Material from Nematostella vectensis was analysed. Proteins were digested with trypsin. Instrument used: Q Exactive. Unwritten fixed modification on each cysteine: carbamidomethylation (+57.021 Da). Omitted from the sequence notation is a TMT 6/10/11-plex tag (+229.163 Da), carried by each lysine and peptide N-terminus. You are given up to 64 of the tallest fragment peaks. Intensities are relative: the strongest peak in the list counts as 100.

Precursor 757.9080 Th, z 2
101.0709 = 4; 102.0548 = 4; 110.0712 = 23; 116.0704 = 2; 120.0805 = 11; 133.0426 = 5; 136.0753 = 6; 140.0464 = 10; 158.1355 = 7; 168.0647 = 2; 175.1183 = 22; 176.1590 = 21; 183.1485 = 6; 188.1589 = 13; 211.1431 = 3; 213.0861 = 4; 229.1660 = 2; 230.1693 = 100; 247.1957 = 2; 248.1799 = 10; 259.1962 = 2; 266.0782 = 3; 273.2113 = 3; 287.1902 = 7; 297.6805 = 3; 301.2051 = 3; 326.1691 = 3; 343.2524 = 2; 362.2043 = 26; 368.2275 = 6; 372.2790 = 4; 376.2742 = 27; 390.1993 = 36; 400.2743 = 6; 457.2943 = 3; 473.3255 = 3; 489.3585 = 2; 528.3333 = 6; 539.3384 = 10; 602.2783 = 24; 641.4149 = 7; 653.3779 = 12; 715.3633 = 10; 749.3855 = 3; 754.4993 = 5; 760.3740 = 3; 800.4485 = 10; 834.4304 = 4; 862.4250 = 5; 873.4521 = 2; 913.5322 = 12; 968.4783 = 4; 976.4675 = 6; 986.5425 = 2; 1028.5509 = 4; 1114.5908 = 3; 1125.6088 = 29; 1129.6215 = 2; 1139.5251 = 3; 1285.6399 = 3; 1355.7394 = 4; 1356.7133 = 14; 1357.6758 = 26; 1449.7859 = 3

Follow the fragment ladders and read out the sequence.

Taking the precursor at m/z 757.9080 with its charge of 2+, we get a neutral mass of 1513.801 Da.

y ladder (C-terminus first), start = water + proton (19.018):
y1 376.2742: +357.2564 = K(+229.16)
y2 539.3384: +163.0642 = Y
y3 653.3779: +114.0395 = N
y4 800.4485: +147.0706 = F
y5 913.5322: +113.0837 = L/I
y6 1028.5509: +115.0187 = D
y7 1125.6088: +97.0579 = P
The whole peptide (MH+) lies 389.20 above the last y ion, matching C(+57.02) with the terminal +229.16

b series, read from the N-terminus, starting from a proton (1.007):
b1 390.1993: +389.1920 = C(+57.02) with the terminal +229.16
b3 602.2783: +212.0790 = a gap (could be D + P, in either order)
b4 715.3633: +113.0850 = L/I
b5 862.4250: +147.0617 = F
b6 976.4675: +114.0425 = N
b7 1139.5251: +163.0576 = Y
Going from the last b ion to the whole peptide (MH+ minus water): 357.27 = K(+229.16)

We match the spectrum to CPDLFNYK, calculated mass 1513.800 Da. These steps cannot tell L from I.

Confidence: 99%
Peak identities:
ion	m/z
immonium F	120.0805
immonium C(cam)	133.0426
immonium Y	136.0753
tag ion	230.1693
int(PDL)	326.1691
a1+	362.2043
y1+	376.2742
b1+	390.1993
y2+	539.3384
b3+	602.2783
y3+	653.3779
b4+	715.3633
prec-NH3++	749.3855
y4+	800.4485
a5+	834.4304
b5+	862.4250
y5+	913.5322
b6+	976.4675
y6+	1028.5509
y7+	1125.6088
b7+	1139.5251